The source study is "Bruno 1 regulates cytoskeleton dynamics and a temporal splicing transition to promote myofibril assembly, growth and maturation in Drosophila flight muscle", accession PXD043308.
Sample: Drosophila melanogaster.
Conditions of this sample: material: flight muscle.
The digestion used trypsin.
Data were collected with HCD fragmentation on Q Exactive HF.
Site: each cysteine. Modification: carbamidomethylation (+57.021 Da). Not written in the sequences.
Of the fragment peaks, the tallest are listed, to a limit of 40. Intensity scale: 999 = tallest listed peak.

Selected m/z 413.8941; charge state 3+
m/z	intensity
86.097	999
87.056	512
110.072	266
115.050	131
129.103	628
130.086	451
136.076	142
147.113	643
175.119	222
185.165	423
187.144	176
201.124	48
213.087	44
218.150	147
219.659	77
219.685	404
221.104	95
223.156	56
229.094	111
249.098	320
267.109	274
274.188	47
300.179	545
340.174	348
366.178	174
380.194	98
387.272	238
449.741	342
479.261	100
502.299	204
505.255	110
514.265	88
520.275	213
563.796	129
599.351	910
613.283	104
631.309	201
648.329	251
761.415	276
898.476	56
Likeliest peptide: LVEHIQGSSAAK
Estimated confidence: firm
PTMs: none
Elemental formula: C53H90N16O18
Precursor error: -1.2 ppm
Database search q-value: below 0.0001
Source protein: Integrin beta-PS (mys, P11584)
Position in protein: 389-400
Protein's organism: Drosophila melanogaster
Precursor neutral mass: 1238.660 Da
Fragment ions: 86.097 [imm. L/I], 147.113 [y1], 129.103 [y1-H2O], 130.086 [y1-NH3], 185.165 [a2], 449.741 [y9++], 249.098 [internal EH-H2O], 761.415 [y8], 267.109 [internal EH], 110.072 [imm. H], 648.329 [y7], 520.275 [y6], 631.309 [y7-NH3], 366.178 [internal VEH], 218.150 [y2], 563.796 [y11++], 505.255 [y10-H2O++], 479.261 [b4], 380.194 [internal EHI], 514.265 [y10++], 898.476 [y9], 201.124 [y2-NH3]